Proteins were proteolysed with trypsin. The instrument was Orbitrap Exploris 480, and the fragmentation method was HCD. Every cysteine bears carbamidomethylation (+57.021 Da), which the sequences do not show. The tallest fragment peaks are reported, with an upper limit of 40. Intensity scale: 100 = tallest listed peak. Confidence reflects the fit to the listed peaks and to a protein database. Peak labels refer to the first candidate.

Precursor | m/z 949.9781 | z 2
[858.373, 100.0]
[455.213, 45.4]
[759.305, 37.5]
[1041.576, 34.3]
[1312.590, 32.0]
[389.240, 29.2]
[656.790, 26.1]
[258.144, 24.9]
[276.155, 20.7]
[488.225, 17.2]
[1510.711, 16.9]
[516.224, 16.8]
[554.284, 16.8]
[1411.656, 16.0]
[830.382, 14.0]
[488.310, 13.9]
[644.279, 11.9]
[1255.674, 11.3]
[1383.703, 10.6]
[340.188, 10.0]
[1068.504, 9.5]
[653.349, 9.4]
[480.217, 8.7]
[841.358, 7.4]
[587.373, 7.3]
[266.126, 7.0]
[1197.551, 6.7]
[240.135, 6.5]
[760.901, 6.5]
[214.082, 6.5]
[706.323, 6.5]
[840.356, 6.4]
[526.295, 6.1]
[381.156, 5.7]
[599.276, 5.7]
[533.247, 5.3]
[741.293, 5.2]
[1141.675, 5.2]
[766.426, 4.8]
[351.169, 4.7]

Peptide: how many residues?
Residue count: 17.

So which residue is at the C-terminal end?
Lysine (K).

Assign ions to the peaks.
276.155 [y2 +EK]; 389.240 [y3 +I]; 488.310 [y4 +V]; 587.373 [y5 +V]; 1041.576 [y9]; 1255.674 [y11 +DV]; 760.901 [y13²⁺ +HQ]; 516.224 [b5]; 644.279 [b6 +Q]; 759.305 [b7 +D]; 858.373 [b8 +V]; 1068.504 [b10 +PL]; 1197.551 [b11 +E]; 599.276 [b11²⁺]; 1312.590 [b12 +D]; 656.790 [b12²⁺]; 1411.656 [b13 +V]; 706.323 [b13²⁺]; 1510.711 [b14 +V]; 258.144 [y2-H2O]; 214.082 [b3-H2O]; 741.293 [b7-H2O]; 840.356 [b8-H2O]; 841.358 [b8-NH3]; 488.225 [a5]; 830.382 [a8]; 266.126 [internal-HQ]; 340.188 [internal-PLE]; 455.213 [internal-PLED]; 480.217 [internal-HQDV]; 554.284 [internal-PLEDV]; 653.349 [internal-PLEDVV]

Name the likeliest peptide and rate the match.
SSGFHQDVPLEDVVIEK (confident, 99%)

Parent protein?
Peptidyl-prolyl cis-trans isomerase (ppiB, Q1LPF8), residues 145 to 161.

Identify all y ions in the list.
y2, y3, y4, y5, y9, y11 and y13.

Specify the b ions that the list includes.
b5, b6, b7, b8, b10, b11, b12, b13 and b14.

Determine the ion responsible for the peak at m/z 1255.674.
m/z 1255.674 is y11: the last 11 residues (DVPLEDVVIEK), charge 1+.